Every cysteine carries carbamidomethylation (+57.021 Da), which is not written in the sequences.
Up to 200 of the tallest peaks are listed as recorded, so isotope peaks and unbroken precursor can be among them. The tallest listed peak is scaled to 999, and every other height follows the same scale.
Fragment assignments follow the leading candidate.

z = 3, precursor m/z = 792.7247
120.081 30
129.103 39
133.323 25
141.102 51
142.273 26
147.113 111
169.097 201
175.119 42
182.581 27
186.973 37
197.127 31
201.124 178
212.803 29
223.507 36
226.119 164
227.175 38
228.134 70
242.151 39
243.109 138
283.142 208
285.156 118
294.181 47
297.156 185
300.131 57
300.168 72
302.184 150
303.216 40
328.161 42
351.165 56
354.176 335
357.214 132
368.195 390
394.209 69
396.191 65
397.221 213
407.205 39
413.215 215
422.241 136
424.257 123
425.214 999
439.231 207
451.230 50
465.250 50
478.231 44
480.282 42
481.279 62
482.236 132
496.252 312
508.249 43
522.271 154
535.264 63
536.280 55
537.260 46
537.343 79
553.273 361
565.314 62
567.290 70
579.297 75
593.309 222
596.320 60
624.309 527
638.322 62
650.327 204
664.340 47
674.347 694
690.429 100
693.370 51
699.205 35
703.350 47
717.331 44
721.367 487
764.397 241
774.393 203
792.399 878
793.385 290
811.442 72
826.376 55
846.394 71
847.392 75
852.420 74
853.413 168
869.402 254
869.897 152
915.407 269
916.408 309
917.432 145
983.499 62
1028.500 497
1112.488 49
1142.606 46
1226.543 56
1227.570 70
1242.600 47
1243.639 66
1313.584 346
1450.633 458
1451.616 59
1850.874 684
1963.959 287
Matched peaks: y(1) +K (147.113), y(2) +F (294.181), y(3) +Q (422.241), y(4) +D (537.260), y(5) +T (638.322), y(7) +NT (853.413), y(9) +MQ (1112.488), y(10) +N (1226.543), y(11) +S (1313.584), y(12) +H (1450.633), y(15)²⁺ +SSI (869.402), y(16) +I (1850.874), y(17) +I (1963.959), b(3) +LGN (285.156), b(4) +Q (413.215), y(1)-H2O (129.103), y(8)-H2O²⁺ (482.236), y(16)-NH3²⁺ (917.432), b(4)-NH3 (396.191), internal GNQ (300.131), internal SSIH (425.214), imm F (120.081), y(15)²⁺ isotope (869.897)
Call: LGNQIISSIHSNMQNTTDQFK
Confidence: 99%
Formula: C100H162N30O35S | Monoisotopic mass: 2375.1540 Da | Mass error: -0.7 ppm | Intensity explained: 30% | Bonds covered: 14 of 20 | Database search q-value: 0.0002 | Protein match: E3 SUMO-protein ligase RanBP2-like (LOC113492734, A0A7E5VD10) | Location: 865-885 | Residues whose order the peaks leave open: L1-N3, S7-I9, M13-Q14, N15-T16

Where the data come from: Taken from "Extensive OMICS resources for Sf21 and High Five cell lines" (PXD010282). Species listed for the study: Spodoptera frugiperda and Trichoplusia ni. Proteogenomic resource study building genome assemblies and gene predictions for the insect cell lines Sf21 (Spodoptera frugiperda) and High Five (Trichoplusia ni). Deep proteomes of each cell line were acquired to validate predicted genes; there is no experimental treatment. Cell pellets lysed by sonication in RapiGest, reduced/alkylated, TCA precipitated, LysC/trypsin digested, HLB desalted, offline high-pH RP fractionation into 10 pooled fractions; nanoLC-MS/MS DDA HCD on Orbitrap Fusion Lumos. The sample: strain: High Five; material: cells; extract: tryptic peptides, high pH reversed-phase prefractionated; method: MaxQuant Andromeda peak list, HCD FTMS. Proteolysis was carried out with trypsin. Fragment m/z values are singly charged equivalents where a charge could be assigned, and as recorded otherwise.